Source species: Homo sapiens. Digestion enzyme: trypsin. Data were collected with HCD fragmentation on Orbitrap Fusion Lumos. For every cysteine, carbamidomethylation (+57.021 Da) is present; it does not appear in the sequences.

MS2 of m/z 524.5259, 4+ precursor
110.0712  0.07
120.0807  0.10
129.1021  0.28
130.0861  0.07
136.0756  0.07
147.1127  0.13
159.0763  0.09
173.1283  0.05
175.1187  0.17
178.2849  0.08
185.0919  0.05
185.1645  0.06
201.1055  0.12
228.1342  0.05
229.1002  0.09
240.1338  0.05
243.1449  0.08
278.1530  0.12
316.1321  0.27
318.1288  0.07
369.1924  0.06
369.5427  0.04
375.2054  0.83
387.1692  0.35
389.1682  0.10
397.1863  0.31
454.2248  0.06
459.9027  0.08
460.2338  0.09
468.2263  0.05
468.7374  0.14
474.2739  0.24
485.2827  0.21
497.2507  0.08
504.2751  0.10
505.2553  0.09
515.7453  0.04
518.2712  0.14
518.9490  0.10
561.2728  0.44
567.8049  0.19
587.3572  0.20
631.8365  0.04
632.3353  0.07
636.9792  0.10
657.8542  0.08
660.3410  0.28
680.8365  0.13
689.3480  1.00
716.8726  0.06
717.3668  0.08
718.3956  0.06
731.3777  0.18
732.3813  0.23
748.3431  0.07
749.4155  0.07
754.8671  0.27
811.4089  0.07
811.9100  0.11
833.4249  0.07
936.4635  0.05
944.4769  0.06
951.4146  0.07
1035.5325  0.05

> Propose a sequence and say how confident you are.
KLYEQHHVVQDMLVPMK - 99%

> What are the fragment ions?
110.0712 = immonium H | 129.1021 = y1-H2O | 130.0861 = y1-NH3 | 136.0756 = immonium Y | 147.1127 = y1 | 201.1055 = internal-PM-CO | 228.1342 = internal-VQ | 229.1002 = internal-PM | 278.1530 = y2 | 375.2054 = y3 | 459.9027 = b11³⁺ | 460.2338 = b11³⁺+i | 468.7374 = b7²⁺ | 474.2739 = y4 | 518.2712 = b8²⁺ | 567.8049 = b9²⁺ | 587.3572 = y5 | 631.8365 = b10²⁺ | 632.3353 = b10²⁺+i | 680.8365 = b11-NH3²⁺ | 689.3480 = b11²⁺ | 717.3668 = y12²⁺ | 718.3956 = y6 | 754.8671 = b12²⁺ | 811.4089 = b13²⁺ | 811.9100 = b13²⁺+i | 833.4249 = y7 | 936.4635 = b7 | 1035.5325 = b8

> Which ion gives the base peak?
What appears at m/z 689.3480 is b11²⁺, namely the first 11 residues (KLYEQHHVVQD), charge 2+.

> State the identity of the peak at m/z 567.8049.
Ion b9²⁺ is the peak at m/z 567.8049: the first 9 residues (KLYEQHHVV), charge 2+.